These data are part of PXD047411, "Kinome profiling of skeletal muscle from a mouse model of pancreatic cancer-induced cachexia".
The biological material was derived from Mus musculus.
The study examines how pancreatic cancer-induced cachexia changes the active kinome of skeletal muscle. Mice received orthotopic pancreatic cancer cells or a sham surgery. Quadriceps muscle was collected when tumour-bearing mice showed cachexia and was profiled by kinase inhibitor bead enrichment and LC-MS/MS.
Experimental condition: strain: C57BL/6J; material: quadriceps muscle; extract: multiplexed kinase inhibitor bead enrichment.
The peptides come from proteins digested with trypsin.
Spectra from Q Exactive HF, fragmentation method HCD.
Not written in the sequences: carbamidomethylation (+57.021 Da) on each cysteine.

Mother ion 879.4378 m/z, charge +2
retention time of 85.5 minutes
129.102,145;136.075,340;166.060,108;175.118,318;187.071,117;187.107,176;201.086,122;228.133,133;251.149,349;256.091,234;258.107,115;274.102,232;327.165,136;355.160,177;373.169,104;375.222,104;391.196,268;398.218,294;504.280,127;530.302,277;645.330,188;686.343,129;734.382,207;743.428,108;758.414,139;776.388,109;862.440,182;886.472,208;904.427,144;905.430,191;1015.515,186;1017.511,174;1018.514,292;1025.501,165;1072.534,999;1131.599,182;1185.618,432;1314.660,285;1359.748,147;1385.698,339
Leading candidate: ADSVAELGEQIDNLQR (99%)
PTMs: none
Calculated mass: 1756.8592 Da
Explained intensity: 55%
Cleavages seen: 12 of 15
Precursor neutral mass: 1756.861 Da
Order not fixed by the main ion series: A1-D2, N13-Q15
Peak labels: y1 = 175.118, b2 = 187.071, int SV = 187.107, int AE = 201.086, int NL = 228.133, b3-H2O = 256.091, int EQ = 258.107, b3 = 274.102, b4-H2O = 355.160, b4 = 373.169, y4 = 530.302, y5 = 645.330, y6 = 758.414, y7 = 886.472, y8 = 1015.515, y9 = 1072.534, y10 = 1185.618, y11 = 1314.660, y12 = 1385.698